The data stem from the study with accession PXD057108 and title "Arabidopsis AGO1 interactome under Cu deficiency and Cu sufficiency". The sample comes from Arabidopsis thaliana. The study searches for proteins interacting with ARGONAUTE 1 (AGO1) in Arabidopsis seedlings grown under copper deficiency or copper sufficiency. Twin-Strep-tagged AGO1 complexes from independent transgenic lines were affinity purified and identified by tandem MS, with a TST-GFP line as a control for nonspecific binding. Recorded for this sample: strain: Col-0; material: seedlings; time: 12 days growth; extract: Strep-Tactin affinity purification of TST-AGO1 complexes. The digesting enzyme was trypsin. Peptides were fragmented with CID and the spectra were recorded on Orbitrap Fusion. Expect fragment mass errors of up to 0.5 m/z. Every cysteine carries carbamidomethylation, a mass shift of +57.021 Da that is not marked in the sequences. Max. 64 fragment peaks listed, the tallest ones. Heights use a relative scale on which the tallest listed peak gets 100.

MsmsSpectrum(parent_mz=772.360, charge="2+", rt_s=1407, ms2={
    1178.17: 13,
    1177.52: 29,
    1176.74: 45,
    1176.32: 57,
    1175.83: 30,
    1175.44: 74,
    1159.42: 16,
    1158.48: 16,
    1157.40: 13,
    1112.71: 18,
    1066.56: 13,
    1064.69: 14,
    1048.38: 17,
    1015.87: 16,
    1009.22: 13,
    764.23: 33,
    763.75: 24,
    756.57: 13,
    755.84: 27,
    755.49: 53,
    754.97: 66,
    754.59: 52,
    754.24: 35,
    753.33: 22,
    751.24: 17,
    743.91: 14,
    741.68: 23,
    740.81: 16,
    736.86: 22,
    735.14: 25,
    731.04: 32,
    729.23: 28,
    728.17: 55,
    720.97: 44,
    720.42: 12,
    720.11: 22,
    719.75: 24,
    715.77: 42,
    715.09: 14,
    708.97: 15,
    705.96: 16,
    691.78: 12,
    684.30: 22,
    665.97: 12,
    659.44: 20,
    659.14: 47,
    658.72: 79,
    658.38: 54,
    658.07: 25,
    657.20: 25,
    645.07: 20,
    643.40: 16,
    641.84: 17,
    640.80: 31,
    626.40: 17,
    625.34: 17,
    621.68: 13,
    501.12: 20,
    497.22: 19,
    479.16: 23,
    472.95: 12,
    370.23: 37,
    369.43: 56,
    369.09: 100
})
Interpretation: GAM[Oxidation]MQQQQQQPPR - 55%; else GAMM[Oxidation]QQQQQQPPR - 40%
Annotated peaks (best match): 369.09 y3; 497.22 y4; 625.34 y5; 743.91 y12²⁺; 753.33 y6; 763.75 precursor-H2O²⁺; 764.23 precursor-NH3²⁺; 1158.48 b10-NH3; 1175.44 b10